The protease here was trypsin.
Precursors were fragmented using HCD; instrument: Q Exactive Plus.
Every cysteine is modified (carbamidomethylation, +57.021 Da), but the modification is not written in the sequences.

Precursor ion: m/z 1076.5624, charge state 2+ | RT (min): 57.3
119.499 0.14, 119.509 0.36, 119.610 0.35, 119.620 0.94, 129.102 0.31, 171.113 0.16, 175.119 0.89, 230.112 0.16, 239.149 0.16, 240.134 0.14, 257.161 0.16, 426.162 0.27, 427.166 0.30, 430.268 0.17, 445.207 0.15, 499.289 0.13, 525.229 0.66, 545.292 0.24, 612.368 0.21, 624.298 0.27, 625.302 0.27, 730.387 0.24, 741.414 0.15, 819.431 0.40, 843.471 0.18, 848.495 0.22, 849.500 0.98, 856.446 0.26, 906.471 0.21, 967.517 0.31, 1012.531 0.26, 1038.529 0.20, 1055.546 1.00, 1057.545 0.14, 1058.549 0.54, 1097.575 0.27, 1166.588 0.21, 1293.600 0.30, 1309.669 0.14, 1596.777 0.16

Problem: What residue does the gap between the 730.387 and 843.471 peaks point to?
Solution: The gap is 113.084, which matches leucine or isoleucine (L/I), residue mass 113.084.

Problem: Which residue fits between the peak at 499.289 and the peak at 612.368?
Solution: Observed difference: 113.079. Matching residue: leucine or isoleucine (L/I). Residue mass: 113.084.

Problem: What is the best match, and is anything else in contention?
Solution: KQELIEDLQPDINQNVQK 0.99

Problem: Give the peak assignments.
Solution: 730.387 y6, 843.471 y7, 1055.546 y9, 1012.531 y17²⁺, 257.161 b2, 499.289 b4, 612.368 b5, 741.414 b6, 856.446 b7, 1097.575 b9, 1309.669 b11, 129.102 y1-H2O, 1038.529 y9-NH3, 1166.588 y10-NH3, 239.149 b2-H2O, 240.134 b2-NH3